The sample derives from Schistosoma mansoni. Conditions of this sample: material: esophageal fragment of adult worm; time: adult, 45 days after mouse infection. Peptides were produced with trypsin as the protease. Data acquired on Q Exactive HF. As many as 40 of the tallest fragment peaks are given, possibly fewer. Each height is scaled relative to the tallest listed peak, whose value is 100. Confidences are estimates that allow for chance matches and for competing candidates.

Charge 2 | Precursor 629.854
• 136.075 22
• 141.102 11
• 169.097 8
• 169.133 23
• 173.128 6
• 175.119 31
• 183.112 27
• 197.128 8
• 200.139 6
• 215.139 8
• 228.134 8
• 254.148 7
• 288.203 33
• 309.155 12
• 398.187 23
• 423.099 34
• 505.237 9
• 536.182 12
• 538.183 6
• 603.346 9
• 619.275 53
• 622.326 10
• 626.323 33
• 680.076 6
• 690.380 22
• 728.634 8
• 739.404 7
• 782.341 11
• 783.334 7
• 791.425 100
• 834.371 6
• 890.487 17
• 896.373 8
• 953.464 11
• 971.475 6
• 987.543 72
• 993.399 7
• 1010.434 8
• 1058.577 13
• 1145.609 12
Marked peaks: 791.425 y_7 | 987.543 y_9 | 288.203 y_2 | 175.119 y_1 | 183.112 b_2-H2O | 169.133 int PV-CO | 690.380 y_6 | 890.487 y_8 | 1058.577 y_10 | 1145.609 y_11 | 141.102 int AP-CO | 603.346 y_5 | 197.128 int PV | 169.097 int AP | 254.148 b_3-H2O | 173.128 a_2
Proposed peptide: ISAPVTSLSDLR 0.99
Mods: none
Chemical formula: C54H95N15O19
Matched intensity: 55%
Bonds covered: 9 of 11
Protein's organism: Schistosoma mansoni
Observed mass: 1257.693 Da
Likely interfering peptide: C(+57.02)DM(+15.99)LLNLNNYNQSDR/3 at m/z 629.28, with 423.099 b_3 | 505.237 y_4 | 536.182 b_4 | 619.275 y_5 | 782.341 y_6 | 1010.434 y_8